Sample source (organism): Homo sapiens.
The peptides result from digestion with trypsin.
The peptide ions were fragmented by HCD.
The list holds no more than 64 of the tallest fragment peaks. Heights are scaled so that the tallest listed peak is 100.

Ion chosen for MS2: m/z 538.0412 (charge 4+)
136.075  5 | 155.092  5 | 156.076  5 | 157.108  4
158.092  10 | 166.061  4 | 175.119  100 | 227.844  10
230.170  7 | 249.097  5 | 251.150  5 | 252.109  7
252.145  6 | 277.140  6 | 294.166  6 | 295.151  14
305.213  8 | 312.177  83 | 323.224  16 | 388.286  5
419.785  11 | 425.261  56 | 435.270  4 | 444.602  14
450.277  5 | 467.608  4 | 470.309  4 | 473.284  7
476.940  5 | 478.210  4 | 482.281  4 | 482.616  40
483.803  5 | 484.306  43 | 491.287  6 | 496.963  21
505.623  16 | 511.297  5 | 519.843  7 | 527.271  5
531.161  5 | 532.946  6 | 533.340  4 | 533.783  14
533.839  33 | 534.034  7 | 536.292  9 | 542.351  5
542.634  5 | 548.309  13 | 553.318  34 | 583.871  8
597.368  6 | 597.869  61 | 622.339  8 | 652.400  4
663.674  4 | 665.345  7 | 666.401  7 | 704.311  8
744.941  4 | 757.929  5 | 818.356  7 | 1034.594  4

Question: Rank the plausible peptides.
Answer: [TMTpro]-TK[TMTpro]EVQHNC[Trioxidation]QLHR (confidence 90%)

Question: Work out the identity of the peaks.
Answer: 175.119 y1 | 312.177 y2 | 425.261 y3 | 553.318 y4 | 704.311 y5 | 818.356 y6 | 478.210 y7(2+) | 419.785 b2(2+) | 484.306 b3(2+) | 533.839 b4(2+) | 597.869 b5(2+) | 666.401 b6(2+) | 444.602 b6(3+) | 482.616 b7(3+) | 532.946 b8(3+) | 157.108 y1-H2O | 158.092 y1-NH3 | 294.166 y2-H2O | 295.151 y2-NH3 | 536.292 y4-NH3 | 533.783 p-NH3(4+) | 251.150 internal-LH | 252.109 internal-HN | 531.161 internal-QHNC[Trioxidation] | 305.213 intact tag | 534.034 p-NH3(4+)+i

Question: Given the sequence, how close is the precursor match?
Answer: We calculate m/z 538.0412, so the error is +0.1 ppm.